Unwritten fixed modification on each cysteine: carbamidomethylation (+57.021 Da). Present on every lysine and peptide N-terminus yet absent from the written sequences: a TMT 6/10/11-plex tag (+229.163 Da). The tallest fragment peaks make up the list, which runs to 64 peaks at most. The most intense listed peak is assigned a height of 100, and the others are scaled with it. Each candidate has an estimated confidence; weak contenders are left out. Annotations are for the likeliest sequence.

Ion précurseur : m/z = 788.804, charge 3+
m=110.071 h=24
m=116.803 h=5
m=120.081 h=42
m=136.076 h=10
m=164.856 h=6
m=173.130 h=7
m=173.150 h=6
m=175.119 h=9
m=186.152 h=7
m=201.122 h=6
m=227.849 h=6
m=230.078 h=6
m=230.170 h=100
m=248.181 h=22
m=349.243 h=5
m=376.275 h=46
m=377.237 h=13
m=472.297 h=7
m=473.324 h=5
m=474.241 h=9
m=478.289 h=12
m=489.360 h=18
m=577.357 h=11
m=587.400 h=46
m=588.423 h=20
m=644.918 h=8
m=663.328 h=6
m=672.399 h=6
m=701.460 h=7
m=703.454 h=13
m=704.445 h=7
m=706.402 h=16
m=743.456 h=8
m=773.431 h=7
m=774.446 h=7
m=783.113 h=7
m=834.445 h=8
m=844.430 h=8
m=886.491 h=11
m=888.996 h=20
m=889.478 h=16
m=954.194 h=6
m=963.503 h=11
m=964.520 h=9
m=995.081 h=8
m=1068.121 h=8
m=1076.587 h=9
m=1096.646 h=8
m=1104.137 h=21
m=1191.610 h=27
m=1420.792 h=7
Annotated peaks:
y1	376.275
y2	489.360
y3	588.423
y4	703.454
y6(2+)	587.400
y7(2+)	644.918
y8(2+)	701.460
b1	377.237
b2	478.289
b3	577.357
b4	706.402
b5	834.445
b6	963.503
b7	1076.587
b8	1191.610
b11(2+)	888.996
b13(2+)	995.081
a1	349.243
int TV-CO	173.130
int TV	201.122
imm(F)	120.081
tag ion	230.170
Peptide call: FTVEQEIDLKDVLK
Match confidence: near certain
Next best: none in contention
PTMs: only the fixed ones; Chemical formula: C100[13C]12H185N20[15N]3O31; Theoretical neutral mass: 2363.3920 Da; Matched intensity: 63%; Bonds covered: 12 of 13; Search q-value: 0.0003; Source protein: Neuroserpin (SERPINI1, Q99574); Residues: 295-308; Precursor neutral mass: 2363.390 Da; Residues the ladder does not order: L9-K10

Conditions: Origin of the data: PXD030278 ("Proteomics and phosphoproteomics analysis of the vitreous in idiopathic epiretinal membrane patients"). The sample derives from Homo sapiens. Recorded for this sample: material: vitreous humor. The protease used was trypsin. For these measurements the instrument was Orbitrap Exploris 480 and fragmentation was done by HCD.